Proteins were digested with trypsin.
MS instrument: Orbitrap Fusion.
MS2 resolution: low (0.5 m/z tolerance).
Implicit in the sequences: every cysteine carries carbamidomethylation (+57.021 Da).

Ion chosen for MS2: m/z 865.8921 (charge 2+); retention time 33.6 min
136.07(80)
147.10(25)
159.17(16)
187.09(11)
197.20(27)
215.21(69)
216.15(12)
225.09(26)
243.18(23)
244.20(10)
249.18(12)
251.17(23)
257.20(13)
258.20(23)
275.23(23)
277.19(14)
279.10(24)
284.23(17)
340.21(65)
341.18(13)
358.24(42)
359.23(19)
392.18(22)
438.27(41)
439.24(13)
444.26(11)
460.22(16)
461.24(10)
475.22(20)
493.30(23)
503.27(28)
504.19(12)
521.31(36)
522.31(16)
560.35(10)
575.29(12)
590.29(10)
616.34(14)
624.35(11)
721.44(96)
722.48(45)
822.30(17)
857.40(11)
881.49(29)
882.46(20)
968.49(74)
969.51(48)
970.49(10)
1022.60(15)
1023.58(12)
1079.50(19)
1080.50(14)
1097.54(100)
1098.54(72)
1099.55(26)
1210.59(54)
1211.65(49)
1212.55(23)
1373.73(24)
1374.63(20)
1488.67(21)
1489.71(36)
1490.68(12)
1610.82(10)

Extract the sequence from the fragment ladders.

Neutral mass 1729.770 Da (precursor m/z 865.8921, 2+).

y series, reading in from the C-terminus, initial value water plus a proton (19.018):
y1 147.10: +128.08 = K/Q
y2 275.23: +128.13 = K/Q
y3 438.27: +163.04 = Y
y4 624.35: +186.08 = W
y5 721.44: +97.09 = P
y6 881.49: +160.05 = C(+57.02)
y7 968.49: +87.00 = S
y8 1097.54: +129.05 = E
y9 1210.59: +113.05 = L/I
y10 1373.73: +163.14 = Y
y11 1488.67: +114.94 = D
Step from the last y ion to MH+: 242.11 = a mass that would fit E + L/I, or K/Q + N

In the b series, reading runs from the N-terminus and begins at a proton (1.007):
b2 243.18: +242.17 = a mass that would fit E + L/I, or K/Q + N
b3 358.24: +115.06 = D
b4 521.31: +163.07 = Y

The steps fix [242.17 Da]DYLESCPWY(K/Q)(K/Q), where a mass stands for residues that they leave open. Leu and Ile weigh the same, so both are written L.

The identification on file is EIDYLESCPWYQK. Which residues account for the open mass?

Gap 242.17 -> EI (242.127)
Whole peptide: calculated 1729.766 Da, measured 1729.770.

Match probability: 99%
Assignments:
* 147.10 = y1
* 275.23 = y2
* 438.27 = y3
* 624.35 = y4
* 721.44 = y5
* 881.49 = y6
* 968.49 = y7
* 1097.54 = y8
* 1210.59 = y9
* 1373.73 = y10
* 1488.67 = y11
* 243.18 = b2
* 358.24 = b3
* 521.31 = b4
* 257.20 = y2-H2O
* 258.20 = y2-NH3
* 225.09 = b2-H2O
* 340.21 = b3-H2O
* 503.27 = b4-H2O
* 616.34 = b5-H2O
* 215.21 = a2
* 493.30 = a4
* 1079.50 = y8-H2O or a9
* 136.07 = imm(Y)
* 159.17 = imm(W)
* 439.24 = y3 M+1
* 504.19 = b4-H2O M+1
* 522.31 = b4 M+1
* 722.48 = y5 M+1
* 882.46 = y6 M+1
* 969.51 = y7 M+1
* 1098.54 = y8 M+1
* 1211.65 = y9 M+1
* 1374.63 = y10 M+1